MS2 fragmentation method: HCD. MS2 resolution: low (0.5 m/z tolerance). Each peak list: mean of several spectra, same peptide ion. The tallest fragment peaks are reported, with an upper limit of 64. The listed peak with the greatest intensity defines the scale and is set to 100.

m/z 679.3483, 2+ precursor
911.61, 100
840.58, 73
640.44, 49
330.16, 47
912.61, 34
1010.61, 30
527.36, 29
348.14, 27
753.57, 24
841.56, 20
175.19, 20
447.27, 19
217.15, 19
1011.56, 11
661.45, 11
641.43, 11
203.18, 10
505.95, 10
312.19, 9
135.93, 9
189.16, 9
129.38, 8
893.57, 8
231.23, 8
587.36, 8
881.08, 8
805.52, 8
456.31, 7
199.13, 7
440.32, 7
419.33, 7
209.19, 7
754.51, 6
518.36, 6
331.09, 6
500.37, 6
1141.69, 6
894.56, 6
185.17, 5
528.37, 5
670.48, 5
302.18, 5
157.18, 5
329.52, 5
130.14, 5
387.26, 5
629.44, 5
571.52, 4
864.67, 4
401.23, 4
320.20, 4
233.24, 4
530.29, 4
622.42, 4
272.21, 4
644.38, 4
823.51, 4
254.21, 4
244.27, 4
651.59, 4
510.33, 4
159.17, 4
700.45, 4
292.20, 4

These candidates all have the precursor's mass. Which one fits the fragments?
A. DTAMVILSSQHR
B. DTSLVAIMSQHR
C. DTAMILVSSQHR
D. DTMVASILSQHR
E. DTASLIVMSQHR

Option D.

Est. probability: 99%
Peak annotations:
mz,ion
911.61,y8+
840.58,y7+
640.44,y5+
330.16,b3-H2O+
912.61,y8+ iso1
1010.61,y9+
527.36,y4+
348.14,b3+
753.57,y6+
841.56,y7+ iso1
175.19,y1+
447.27,b4+
217.15,b2+
1011.56,y9+ iso1
641.43,y5+ iso1
505.95,y9++
312.19,y2+
189.16,a2+
893.57,y8-H2O+
587.36,b6-H2O+
456.31,y8++
199.13,b2-H2O+
440.32,y3+
419.33,a4+
754.51,y6+ iso1
518.36,b5+
500.37,b5-H2O+
1141.69,y10+
528.37,y4+ iso1
670.48,parent-H2O++
157.18,y1-H2O+
571.52,y10++
320.20,a3+
823.51,y7-NH3+
510.33,y4-NH3+
700.45,b7-H2O+